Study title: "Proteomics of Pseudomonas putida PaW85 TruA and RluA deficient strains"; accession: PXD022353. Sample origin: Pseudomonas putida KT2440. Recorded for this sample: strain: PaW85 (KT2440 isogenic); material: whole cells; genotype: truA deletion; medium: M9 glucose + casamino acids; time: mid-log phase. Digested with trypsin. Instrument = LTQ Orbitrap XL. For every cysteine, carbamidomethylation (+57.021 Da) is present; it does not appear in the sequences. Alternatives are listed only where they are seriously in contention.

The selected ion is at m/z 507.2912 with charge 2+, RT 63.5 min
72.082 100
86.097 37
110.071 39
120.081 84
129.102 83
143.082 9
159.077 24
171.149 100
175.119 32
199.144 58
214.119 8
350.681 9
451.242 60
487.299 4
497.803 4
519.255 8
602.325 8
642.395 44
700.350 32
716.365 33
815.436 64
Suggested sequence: VVVNDIQAR
Confidence in the match: almost certain, 99%
Monoisotopic mass: 1012.5665 Da; Backbone bonds with an ion: 5 of 8; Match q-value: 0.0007; Protein match: SnoaL-like domain-containing protein (PP_0971, Q88P82); Position in protein: 91-99; Neutral mass: 1012.568 Da
Matched peaks:
imm V	72.08
a2	171.15
y7	815.44
b2	199.14
imm L/I	86.10
y6	716.37
y1	175.12
VN internal	214.12
y5	602.33
y4	487.30